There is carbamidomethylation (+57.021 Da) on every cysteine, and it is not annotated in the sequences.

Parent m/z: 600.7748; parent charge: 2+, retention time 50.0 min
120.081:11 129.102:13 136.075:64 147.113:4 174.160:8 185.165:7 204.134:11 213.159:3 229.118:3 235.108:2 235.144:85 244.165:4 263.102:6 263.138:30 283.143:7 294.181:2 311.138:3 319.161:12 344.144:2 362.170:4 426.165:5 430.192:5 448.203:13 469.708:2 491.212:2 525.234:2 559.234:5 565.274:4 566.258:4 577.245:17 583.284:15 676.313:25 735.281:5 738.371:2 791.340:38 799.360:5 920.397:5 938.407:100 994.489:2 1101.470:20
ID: VYFDVEEDGK
Match probability: 0.99
Other candidates: none
PTMs: none
Monoisotopic mass: 1199.5346 Da
Mass error: +0.3 ppm
Share of listed intensity explained: 89%
Cleavages seen: 9 of 9
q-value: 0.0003
From protein: Peptidyl-prolyl cis-trans isomerase (CYP5, A0A1D8PKL0)
Residues: 39-48
Neutral mass: 1199.535 Da
Annotation: {"imm F": 120.081, "y1-18": 129.102, "imm Y": 136.075, "y1": 147.113, "y2": 204.134, "internal-VE": 229.118, "internal-FD-28": 235.108, "a2": 235.144, "internal-FD": 263.102, "b2": 263.138, "internal-YF-28": 283.143, "internal-YF": 311.138, "y3": 319.161, "internal-DVE": 344.144, "internal-FDV": 362.170, "internal-YFD": 426.165, "y4-18": 430.192, "y4": 448.203, "y8^2+": 469.708, "internal-FDVE": 491.212, "b4": 525.234, "y5-18": 559.234, "y5": 577.245, "y6": 676.313, "y7": 791.340, "y8-18": 920.397, "y8": 938.407, "y9": 1101.470}

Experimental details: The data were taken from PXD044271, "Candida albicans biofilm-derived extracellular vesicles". Biological source: Candida albicans. The sample: strain: SC5314; material: biofilm-derived extracellular vesicles; medium: RPMI 1640 with HEPES; time: 48 h biofilm growth. Proteins were cut into peptides with trypsin. The instrument in this experiment was Q Exactive HF.